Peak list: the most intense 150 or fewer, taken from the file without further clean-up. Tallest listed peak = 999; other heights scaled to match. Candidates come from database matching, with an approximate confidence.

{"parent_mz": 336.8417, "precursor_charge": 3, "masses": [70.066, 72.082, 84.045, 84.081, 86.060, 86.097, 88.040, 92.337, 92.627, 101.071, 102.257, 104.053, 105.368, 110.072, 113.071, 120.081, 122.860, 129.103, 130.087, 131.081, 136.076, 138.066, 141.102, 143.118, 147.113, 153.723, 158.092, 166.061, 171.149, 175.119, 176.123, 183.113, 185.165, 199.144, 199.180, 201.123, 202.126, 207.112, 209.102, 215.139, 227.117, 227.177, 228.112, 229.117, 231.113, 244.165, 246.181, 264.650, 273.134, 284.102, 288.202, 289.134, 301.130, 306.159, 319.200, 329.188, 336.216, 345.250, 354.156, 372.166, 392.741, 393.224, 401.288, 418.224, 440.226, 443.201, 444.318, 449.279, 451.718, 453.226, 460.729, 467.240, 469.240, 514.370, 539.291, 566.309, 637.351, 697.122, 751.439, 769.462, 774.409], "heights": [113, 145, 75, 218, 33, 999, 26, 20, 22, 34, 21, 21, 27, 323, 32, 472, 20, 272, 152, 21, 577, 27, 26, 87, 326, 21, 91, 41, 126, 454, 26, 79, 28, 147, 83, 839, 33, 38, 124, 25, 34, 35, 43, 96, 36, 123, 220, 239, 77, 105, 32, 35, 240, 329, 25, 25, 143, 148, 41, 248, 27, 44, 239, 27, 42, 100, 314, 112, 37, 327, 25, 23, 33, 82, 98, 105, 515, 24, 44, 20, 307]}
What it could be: {"AYHALFMR": 0.99}
Formula: C47H69N13O10S | Calculated monoisotopic mass: 1007.5011 Da | Mass error: +2.1 ppm | Intensity explained: 50% | Bond coverage: 7 of 7 | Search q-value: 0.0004 | Residues the ladder does not order: none
Ion assignments: 86.097 [imm(L/I)], 136.076 [imm(Y)], 637.351 [y5], 120.081 [imm(F)], 175.119 [y1], 306.159 [y2], 453.226 [y3], 110.072 [imm(H)], 774.409 [y6], 372.166 [b3], 301.130 [int(YH)], 209.102 [int(HA)], 566.309 [y4], 443.201 [b4], 158.092 [y1-17], 273.134 [int(YH-28)], 354.156 [b3-18], 207.112 [a2], 289.134 [y2-17], 227.117 [y3(2+)], 469.240 [y7(2+)], 176.123 [y1 13C], 460.729 [y7-17(2+)], 104.053 [imm(M)]

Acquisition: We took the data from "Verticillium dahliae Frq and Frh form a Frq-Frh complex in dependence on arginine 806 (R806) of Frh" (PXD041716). organism=Verticillium dahliae JR2. The proteins had been digested by trypsin. Instrument | Q Exactive HF. Peaks come from MaxQuant's processed lists, in which most multiply charged fragments are given as 1+.